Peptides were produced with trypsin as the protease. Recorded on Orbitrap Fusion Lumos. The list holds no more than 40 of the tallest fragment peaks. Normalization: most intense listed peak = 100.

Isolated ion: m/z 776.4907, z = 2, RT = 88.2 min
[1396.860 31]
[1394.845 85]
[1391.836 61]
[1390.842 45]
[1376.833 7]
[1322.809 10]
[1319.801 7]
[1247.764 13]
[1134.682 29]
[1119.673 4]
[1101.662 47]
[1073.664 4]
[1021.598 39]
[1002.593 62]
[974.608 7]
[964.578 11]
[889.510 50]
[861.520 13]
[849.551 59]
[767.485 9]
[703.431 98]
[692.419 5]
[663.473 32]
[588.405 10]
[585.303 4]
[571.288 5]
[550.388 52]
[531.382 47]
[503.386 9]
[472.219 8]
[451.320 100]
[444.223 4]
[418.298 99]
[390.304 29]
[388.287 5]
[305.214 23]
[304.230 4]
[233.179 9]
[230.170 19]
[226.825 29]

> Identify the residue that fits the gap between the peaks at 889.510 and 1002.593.
The gap comes to 113.083. The residue that fits is leucine or isoleucine (L/I), residue mass 113.084.

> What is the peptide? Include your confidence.
* (tmtpro)-LIGDWLVK(tmtpro) (very strong)

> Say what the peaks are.
451.320: y1 | 550.388: y2 | 663.473: y3 | 849.551: y4 | 964.578: y5 | 1021.598: y6 | 1134.682: y7 | 418.298: b1 | 531.382: b2 | 588.405: b3 | 703.431: b4 | 889.510: b5 | 1002.593: b6 | 1101.662: b7 | 390.304: a1 | 503.386: a2 | 861.520: a5 | 1073.664: a7 | 767.485: precursor-18^2+ | 472.219: internal-IGDW | 305.214: cleaved tag

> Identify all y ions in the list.
y1, y2, y3, y4, y5, y6 and y7.

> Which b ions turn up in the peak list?
b1, b2, b3, b4, b5, b6 and b7.

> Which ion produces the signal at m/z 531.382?
The ion b2 accounts for m/z 531.382: the first 2 residues (LI), charge 1+.

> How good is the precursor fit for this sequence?
Taking 776.4913 as the calculated m/z, the error equals -0.8 ppm.